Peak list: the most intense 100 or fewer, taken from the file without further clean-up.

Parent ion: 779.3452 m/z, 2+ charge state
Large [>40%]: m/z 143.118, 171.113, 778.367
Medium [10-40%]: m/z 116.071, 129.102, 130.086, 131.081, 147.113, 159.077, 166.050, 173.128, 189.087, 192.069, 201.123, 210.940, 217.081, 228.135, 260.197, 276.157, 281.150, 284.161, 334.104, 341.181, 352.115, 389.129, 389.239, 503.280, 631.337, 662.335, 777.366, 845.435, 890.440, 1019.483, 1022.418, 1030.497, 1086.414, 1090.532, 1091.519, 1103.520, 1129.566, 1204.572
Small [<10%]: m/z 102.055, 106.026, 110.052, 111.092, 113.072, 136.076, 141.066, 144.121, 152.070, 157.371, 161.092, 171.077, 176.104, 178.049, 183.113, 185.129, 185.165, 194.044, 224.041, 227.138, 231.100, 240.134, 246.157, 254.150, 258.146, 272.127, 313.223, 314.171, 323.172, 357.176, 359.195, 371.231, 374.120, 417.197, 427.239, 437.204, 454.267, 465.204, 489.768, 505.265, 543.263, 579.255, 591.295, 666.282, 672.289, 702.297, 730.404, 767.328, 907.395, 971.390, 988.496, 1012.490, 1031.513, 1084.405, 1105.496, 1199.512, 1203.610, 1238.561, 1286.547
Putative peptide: AVTSIDGM(ox)TSDW(diox)AR
Certainty: strong
Mods: oxidation on M8 and dioxidation on W12 | Chemical formula: C63H100N18O26S | Precursor error: -1.2 ppm | Intensity explained: 25% | Backbone bonds with an ion: 9 of 13 | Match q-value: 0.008 | From protein: GMP synthase [glutamine-hydrolyzing] (guaA, P29727) | Protein positions: 462-475
Ions assigned:
143.118  a2
144.121  a2 isotope
171.113  b2
246.157  y2
254.150  b3-H2O
341.181  b4-H2O
359.195  b4
417.197  int TSID
454.267  b5-H2O
579.255  y4
666.282  y5
767.328  y6
907.395  y8-CH4SO
971.390  y8
1022.418  y9-CH4SO
1086.414  y9
1199.512  y10
1286.547  y11

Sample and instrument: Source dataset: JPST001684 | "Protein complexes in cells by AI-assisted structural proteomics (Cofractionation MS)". The sample was prepared from Bacillus subtilis subsp. subtilis str. 168. Experimental condition: strain: 168. The enzyme used for digestion was trypsin. The instrument used was Q Exactive.